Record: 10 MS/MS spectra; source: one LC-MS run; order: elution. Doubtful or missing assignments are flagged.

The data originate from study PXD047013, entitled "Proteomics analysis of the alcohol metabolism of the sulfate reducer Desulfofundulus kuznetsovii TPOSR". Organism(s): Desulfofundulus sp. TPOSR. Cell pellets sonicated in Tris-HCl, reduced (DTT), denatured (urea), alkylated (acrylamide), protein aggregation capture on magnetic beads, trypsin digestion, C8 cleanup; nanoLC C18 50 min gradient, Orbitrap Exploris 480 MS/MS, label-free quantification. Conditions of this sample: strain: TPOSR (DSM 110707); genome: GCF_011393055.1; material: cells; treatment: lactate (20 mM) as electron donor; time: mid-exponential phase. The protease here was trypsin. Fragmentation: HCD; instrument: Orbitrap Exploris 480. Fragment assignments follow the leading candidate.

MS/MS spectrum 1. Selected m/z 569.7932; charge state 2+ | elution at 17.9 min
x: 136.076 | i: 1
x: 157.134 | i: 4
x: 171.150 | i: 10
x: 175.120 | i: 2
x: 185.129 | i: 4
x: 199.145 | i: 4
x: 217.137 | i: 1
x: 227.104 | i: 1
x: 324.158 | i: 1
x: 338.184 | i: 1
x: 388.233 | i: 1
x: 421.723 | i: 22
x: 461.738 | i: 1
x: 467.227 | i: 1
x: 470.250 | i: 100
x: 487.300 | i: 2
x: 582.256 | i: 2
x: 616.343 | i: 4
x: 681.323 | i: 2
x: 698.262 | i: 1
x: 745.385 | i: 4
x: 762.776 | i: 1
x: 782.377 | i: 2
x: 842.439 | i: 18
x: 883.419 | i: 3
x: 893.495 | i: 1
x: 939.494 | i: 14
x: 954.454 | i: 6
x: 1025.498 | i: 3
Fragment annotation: y1 +R at 175.120, y2 +Y at 338.184, y3 +E at 467.227, y4 +D at 582.256, y5 +V at 681.323, y6 +T at 782.377, y7 +T at 883.419, y8 +A at 954.454, y9 +A at 1025.498, b2 +IA at 185.129, a2 at 157.134, imm(Y) at 136.076
Likeliest peptide: IAATTVDEYR
Estimated probability: 0.90
Modifications: none
Chemical formula: C49H79N13O18
Cleavage: one end was not made by the enzyme

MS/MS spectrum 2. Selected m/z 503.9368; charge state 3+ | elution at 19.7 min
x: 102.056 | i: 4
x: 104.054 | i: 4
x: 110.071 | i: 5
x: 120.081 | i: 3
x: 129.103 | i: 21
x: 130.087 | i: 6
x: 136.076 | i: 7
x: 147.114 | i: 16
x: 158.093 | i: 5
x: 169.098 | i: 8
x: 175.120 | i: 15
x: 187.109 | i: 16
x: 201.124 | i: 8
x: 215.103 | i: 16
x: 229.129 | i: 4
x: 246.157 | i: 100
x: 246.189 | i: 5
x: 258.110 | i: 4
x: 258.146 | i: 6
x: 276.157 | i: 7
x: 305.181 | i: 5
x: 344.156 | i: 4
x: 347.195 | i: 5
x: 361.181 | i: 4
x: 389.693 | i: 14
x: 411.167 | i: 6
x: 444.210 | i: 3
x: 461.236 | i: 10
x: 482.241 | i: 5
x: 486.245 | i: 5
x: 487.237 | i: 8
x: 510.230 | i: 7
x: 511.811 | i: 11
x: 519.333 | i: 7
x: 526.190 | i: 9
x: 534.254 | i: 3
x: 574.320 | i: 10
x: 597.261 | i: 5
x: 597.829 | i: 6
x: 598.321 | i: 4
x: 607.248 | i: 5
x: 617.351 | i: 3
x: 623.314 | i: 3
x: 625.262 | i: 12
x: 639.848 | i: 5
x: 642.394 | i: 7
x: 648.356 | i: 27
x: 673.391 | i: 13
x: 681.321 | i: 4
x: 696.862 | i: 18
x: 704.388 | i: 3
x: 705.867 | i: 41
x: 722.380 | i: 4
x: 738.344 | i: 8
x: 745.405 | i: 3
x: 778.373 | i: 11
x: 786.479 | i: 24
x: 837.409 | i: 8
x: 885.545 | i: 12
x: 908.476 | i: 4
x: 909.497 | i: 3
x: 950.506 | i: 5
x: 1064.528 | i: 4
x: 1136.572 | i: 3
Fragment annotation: y1 +K at 147.114, y2 +E at 276.157, y3 +A at 347.195, y4 +N at 461.236, y5 +I at 574.320, y6 +V at 673.391, y7 +I at 786.479, y8 +V at 885.545, y9++ +H at 511.811, y11++ +GD at 597.829, y12++ +T at 648.356, y13++ +D at 705.867, b2 +VD at 215.103, b6 at 625.262, b8 +VI at 837.409, y1-H2O at 129.103, y1-NH3 at 130.087, y2-H2O at 258.146, y4-NH3 at 444.210, y12-NH3++ at 639.848, y13-H2O++ at 696.862, b6-H2O at 607.248, a2 at 187.109, int. TGDH at 411.167, imm(E) at 102.056, imm(H) at 110.071
Likeliest peptide: VDTGDHVIVINAEK
Estimated probability: 0.99
Modifications: none
Chemical formula: C65H108N18O23
Cleavage: one end was not made by the enzyme

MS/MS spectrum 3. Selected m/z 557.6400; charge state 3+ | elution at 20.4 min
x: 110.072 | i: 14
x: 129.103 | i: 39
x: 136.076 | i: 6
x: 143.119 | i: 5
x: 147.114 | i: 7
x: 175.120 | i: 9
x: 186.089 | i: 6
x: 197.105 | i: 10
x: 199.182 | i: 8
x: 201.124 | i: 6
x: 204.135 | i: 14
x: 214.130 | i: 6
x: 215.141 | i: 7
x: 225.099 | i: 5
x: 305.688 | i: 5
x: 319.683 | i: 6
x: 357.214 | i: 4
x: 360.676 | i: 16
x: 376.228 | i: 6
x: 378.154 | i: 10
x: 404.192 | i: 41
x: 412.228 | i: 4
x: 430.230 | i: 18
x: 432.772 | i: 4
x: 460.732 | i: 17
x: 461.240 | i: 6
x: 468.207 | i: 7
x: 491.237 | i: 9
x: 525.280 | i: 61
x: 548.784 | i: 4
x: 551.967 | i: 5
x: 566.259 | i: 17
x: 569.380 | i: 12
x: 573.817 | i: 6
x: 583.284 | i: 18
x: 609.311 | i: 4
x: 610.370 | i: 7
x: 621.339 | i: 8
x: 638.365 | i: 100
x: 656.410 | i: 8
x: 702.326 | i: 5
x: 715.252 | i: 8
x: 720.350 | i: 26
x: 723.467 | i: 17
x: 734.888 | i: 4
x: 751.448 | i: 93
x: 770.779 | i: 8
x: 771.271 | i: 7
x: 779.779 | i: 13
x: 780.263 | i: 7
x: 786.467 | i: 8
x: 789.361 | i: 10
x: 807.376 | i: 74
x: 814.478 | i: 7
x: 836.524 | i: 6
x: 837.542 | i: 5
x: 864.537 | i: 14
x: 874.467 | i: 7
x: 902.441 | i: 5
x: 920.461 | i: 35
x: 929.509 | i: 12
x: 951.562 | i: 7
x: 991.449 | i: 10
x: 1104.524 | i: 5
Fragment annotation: y1 +K at 147.114, y2 +G at 204.135, y4 +PE at 430.230, y5 +H[Oxidation] at 583.284, y6 +H at 720.350, y6++ at 360.676, y7 +S at 807.376, y7++ at 404.192, y8 +I at 920.461, y8++ at 460.732, y10++ +LI at 573.817, b2 +GR at 214.130, b5 +PVD at 525.280, b6 +L at 638.365, b6++ at 319.683, b7 +I at 751.448, b7++ at 376.228, b8 +I at 864.537, b8++ at 432.772, b9 +S at 951.562, b11++ +HH[Oxidation] at 621.339, y1-H2O at 129.103, y5-NH3 at 566.259, y6-H2O at 702.326, y7-H2O at 789.361, y8-H2O at 902.441, b2-NH3 at 197.105, a6 at 610.370, parent-NH3+++ at 551.967, int. IS at 201.124, int. SH at 225.099, int. SHH[Oxidation] at 378.154, int. ISHH[Oxidation] at 491.237, imm(H) at 110.072
Likeliest peptide: GRPVDLIISHH[Oxidation]PEGK
Estimated probability: 0.75
Alternative assignments: something unlisted, 0.25

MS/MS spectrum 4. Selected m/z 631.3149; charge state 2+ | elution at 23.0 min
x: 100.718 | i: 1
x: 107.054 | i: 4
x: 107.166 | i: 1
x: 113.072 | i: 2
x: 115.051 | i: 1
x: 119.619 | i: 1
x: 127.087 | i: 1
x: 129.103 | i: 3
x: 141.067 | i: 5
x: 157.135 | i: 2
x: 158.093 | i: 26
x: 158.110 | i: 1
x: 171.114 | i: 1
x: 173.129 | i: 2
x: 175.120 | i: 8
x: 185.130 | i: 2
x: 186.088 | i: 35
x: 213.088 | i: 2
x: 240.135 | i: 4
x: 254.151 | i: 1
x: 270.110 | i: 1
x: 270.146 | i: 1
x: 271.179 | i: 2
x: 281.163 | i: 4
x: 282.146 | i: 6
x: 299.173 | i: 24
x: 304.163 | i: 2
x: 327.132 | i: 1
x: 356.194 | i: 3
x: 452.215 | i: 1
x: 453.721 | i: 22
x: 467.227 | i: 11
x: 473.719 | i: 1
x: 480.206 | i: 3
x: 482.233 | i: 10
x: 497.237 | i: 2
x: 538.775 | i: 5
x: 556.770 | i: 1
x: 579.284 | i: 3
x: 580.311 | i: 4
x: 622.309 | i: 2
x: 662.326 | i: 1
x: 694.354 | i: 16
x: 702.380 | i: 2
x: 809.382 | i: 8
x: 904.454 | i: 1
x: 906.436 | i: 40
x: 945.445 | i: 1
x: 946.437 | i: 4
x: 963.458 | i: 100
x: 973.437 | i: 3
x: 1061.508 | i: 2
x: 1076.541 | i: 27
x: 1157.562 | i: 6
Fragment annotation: y1 +R at 175.120, y2 +E at 304.163, y3 +Y at 467.227, y4 +I at 580.311, y5 +N at 694.354, y6 +D at 809.382, y7 +P at 906.436, y7++ at 453.721, y8 +G at 963.458, y8++ at 482.233, y9 +L at 1076.541, y9++ at 538.775, b2 +NA at 186.088, b3 +L at 299.173, b4 +G at 356.194, y8-H2O at 945.445, y8-NH3 at 946.437, y8-NH3++ at 473.719, b3-H2O at 281.163, b3-NH3 at 282.146, a2 at 158.093, a3 at 271.179, parent-H2O++ at 622.309, int. AL-CO at 157.135, int. LG at 171.114, int. AL at 185.130, int. PD at 213.088, int. GPD at 270.110, int. PDN at 327.132
Likeliest peptide: NALGPDNIYER
Estimated probability: 0.99
Modifications: none
Chemical formula: C54H84N16O19
Cleavage: one end was not made by the enzyme

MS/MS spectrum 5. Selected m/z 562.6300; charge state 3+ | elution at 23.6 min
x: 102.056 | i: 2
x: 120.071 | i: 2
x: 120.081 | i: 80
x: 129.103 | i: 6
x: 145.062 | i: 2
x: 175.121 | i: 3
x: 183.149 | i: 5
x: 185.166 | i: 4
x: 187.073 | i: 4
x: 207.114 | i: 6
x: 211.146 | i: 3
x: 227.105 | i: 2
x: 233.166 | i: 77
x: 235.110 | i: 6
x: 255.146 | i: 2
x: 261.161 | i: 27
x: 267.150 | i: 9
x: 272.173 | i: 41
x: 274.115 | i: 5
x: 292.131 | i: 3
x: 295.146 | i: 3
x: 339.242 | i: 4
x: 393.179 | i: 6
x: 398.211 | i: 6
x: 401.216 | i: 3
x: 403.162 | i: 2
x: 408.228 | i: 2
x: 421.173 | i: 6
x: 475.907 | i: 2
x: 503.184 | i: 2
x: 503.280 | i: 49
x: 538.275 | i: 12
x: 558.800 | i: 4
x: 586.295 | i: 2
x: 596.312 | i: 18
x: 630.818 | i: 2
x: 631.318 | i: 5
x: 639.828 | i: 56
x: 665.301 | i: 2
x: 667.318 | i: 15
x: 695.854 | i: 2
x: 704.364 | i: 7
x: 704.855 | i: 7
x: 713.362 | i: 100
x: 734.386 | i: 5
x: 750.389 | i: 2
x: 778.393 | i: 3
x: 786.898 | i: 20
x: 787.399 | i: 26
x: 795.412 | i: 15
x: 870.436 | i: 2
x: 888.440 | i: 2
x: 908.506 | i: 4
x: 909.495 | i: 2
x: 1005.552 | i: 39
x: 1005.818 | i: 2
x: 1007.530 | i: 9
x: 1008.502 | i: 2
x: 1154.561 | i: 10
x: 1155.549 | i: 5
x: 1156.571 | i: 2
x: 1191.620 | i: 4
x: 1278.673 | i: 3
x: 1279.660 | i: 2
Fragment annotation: -
Likeliest peptide: no reliable match

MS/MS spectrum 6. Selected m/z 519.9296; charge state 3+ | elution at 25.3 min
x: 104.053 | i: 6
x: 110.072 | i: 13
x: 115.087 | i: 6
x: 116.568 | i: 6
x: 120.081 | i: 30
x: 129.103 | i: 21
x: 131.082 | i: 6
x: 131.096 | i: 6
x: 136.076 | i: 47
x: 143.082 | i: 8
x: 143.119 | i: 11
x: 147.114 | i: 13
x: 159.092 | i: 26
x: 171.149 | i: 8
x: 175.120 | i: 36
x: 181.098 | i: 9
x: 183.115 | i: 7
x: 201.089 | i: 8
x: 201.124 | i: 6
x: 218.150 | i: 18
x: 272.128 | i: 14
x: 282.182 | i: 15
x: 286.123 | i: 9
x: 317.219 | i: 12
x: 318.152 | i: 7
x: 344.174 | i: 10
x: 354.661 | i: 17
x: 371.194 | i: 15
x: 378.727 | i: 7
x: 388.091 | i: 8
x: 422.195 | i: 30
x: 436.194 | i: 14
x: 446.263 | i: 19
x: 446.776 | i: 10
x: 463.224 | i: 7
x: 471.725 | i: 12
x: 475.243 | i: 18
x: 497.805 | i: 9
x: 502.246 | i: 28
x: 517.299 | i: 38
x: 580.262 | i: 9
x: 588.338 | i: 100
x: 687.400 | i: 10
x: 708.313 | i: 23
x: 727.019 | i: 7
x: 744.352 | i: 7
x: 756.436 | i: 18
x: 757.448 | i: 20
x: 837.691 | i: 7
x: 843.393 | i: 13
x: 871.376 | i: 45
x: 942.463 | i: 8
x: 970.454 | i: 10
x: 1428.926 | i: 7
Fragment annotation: y1 +K at 147.114, y2 +A at 218.150, y3 +V at 317.219, y4 +E at 446.263, y5 +A at 517.299, y6 +A at 588.338, y7 +V at 687.400, b7 at 708.313, b7++ at 354.661, b8 +Y at 871.376, b8++ at 436.194, b9 +V at 970.454, y1-H2O at 129.103, y2-NH3 at 201.124, int. AA-CO at 115.087, int. AA at 143.082, int. T[Dehydrated]P at 181.098, int. AE at 201.089, int. AAE at 272.128, int. VAAE at 371.194, imm(H) at 110.072, imm(F) at 120.081, imm(Y) at 136.076
Likeliest peptide: GAT[Dehydrated]PHFDYVAAEVAK
Estimated probability: 0.45
Alternative assignments: GATPHFD[Dehydrated]YVAAEVAK, 0.35; something unlisted, 0.20

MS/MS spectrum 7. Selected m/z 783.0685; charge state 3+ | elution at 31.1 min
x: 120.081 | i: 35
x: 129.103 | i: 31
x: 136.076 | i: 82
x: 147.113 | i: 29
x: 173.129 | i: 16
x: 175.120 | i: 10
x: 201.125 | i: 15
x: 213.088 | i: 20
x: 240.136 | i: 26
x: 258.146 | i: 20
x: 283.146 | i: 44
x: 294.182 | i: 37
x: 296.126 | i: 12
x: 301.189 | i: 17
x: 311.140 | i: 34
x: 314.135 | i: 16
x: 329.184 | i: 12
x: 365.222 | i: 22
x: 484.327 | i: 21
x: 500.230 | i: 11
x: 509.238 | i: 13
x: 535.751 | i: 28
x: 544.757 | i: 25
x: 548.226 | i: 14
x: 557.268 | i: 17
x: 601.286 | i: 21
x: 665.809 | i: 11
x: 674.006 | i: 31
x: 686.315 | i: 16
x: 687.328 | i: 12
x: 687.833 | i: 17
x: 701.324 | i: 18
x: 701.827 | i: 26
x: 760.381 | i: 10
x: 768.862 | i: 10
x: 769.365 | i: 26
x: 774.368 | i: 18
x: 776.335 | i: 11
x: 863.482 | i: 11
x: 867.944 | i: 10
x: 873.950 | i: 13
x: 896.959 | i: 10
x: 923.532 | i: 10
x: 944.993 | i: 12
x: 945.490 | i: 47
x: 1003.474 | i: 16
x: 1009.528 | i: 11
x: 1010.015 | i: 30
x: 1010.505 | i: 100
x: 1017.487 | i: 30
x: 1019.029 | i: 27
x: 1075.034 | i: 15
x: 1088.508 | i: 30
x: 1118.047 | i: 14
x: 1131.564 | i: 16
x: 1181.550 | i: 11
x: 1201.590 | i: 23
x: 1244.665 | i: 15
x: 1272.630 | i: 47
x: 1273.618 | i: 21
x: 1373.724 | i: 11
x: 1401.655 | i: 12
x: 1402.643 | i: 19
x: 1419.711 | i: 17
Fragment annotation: y1 +R at 175.120, y11 at 1244.665, y18++ at 1010.015, b2 +IS at 201.125, b3 +G at 258.146, b4 +A at 329.184, b3-H2O at 240.136, a2 at 173.129, a4 at 301.189, imm(F) at 120.081
Likeliest peptide: ISGAPGMFDVQIKQN[Deamidated]GNLATER
Estimated probability: 0.50
Alternative assignments: ISGAPGMFDVQIKQNGN[Deamidated]LATER, 0.15; ISGAPGMFDVQIKQ[Deamidated]NGNLATER, 0.05; something unlisted, 0.30

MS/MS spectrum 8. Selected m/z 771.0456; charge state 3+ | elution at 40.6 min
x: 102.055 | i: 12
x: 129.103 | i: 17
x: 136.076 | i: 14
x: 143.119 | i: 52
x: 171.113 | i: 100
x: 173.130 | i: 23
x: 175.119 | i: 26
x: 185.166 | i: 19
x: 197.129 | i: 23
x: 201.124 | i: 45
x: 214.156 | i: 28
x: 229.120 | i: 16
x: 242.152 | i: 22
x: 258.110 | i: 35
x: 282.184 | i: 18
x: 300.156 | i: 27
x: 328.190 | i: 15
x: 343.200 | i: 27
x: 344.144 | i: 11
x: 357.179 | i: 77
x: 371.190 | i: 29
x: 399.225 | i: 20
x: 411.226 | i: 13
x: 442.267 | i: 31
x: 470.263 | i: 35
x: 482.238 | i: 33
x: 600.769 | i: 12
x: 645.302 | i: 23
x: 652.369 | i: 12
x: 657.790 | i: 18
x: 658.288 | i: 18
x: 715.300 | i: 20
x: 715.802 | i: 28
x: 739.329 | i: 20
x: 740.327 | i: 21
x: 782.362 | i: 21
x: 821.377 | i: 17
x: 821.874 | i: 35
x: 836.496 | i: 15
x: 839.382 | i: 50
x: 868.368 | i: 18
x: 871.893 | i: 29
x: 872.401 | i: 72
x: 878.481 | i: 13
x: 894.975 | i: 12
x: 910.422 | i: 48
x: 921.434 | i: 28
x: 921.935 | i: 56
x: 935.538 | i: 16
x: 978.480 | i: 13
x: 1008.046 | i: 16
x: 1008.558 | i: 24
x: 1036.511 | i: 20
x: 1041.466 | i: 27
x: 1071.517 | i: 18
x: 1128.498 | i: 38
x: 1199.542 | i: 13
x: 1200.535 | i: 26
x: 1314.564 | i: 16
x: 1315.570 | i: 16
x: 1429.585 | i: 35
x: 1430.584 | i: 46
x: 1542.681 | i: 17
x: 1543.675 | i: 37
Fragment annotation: -
Likeliest peptide: not identified

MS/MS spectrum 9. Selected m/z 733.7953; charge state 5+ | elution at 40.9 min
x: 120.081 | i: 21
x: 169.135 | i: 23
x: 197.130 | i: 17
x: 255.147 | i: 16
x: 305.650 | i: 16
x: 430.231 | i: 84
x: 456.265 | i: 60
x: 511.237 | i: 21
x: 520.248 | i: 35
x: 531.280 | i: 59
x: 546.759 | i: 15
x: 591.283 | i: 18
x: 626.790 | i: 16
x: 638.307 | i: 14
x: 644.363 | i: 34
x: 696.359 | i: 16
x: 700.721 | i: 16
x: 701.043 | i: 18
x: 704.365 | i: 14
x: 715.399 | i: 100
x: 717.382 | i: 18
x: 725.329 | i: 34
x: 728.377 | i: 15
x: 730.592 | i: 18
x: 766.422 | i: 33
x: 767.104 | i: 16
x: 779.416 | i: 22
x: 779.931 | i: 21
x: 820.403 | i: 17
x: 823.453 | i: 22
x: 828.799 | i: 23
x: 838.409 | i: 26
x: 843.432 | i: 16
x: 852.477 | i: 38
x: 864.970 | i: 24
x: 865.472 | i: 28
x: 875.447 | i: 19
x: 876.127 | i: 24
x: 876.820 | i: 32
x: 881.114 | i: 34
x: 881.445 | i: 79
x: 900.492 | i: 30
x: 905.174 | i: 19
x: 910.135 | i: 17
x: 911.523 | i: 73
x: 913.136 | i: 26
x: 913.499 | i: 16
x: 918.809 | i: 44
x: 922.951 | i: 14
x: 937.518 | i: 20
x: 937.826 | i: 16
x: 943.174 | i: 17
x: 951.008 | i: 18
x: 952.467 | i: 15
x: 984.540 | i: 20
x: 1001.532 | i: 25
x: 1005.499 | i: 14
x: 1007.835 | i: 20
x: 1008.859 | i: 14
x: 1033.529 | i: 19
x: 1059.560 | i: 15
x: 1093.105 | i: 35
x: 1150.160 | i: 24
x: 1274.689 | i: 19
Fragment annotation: y4 at 430.231, y5 +T at 531.280, y6 +I at 644.363, y7 +A at 715.399, y9 +PV at 911.523, y9++ at 456.265, y20++ at 1093.105, y23+++ +SVI at 828.799, y24+++ +A at 852.477, y26+++ +SA at 905.174, y27+++ +N at 943.174, b7 at 725.329, b8 +L at 838.409, b10++ +NS at 520.248, b12++ +AA at 591.283, b25+++ at 881.114, b26+++ +I at 918.809, b8-H2O at 820.403, b10-H2O++ at 511.237, b11-H2O++ at 546.759, int. PV-CO at 169.135, int. PV at 197.130, b25+++ isotope at 881.445
Likeliest peptide: SGEHQVSLNSAASVIGALDKD[Methyl]RYEVIPVAITPEGK
Estimated probability: 0.15
Alternative assignments: SGEHQVSLNSAASVIGALD[Methyl]KDRYEVIPVAITPEGK, 0.10; SGEHQVSLNSAASVIGALDKDRYE[Methyl]VIPVAITPEGK, 0.05; something unlisted, 0.70

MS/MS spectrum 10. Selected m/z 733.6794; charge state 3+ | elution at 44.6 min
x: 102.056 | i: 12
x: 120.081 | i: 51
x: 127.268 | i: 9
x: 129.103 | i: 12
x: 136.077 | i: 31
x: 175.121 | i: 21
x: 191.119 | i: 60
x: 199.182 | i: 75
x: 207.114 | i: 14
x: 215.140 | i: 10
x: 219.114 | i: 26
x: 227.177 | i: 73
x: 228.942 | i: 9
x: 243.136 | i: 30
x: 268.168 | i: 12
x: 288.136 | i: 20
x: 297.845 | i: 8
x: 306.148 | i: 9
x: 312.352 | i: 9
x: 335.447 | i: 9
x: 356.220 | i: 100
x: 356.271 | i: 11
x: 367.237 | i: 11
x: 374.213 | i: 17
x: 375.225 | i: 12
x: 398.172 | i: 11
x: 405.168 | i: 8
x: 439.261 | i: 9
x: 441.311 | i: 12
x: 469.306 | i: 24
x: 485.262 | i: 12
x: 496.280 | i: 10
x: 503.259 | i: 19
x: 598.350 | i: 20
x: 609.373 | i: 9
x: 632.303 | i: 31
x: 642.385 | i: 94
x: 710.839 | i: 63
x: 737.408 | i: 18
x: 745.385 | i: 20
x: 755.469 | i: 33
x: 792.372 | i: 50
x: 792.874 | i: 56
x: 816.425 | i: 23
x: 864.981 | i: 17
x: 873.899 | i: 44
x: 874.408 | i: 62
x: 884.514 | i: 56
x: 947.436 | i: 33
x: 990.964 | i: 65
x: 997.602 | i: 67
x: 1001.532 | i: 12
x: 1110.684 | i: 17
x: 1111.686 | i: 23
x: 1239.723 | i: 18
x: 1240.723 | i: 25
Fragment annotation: y1 +R at 175.121, y4 +AGA at 374.213, y5 +E at 503.259, y6 +E at 632.303, y7 +L at 745.385, y8 +A at 816.425, y13++ at 710.839, y14++ +Y at 792.372, y15++ +Y at 873.899, y16++ +F at 947.436, y17++ +S at 990.964, b2 +AF at 219.114, b3 +S at 306.148, b3-H2O at 288.136, a2 at 191.119, int. SFY at 398.172, imm(E) at 102.056, imm(F) at 120.081, imm(Y) at 136.077, y14++ isotope at 792.874, y15++ isotope at 874.408
Likeliest peptide: AFSFYYPENLEALEEAGAR with a sodium ion in place of a proton (+21.982 Da) (unlocalised)
Estimated probability: 0.90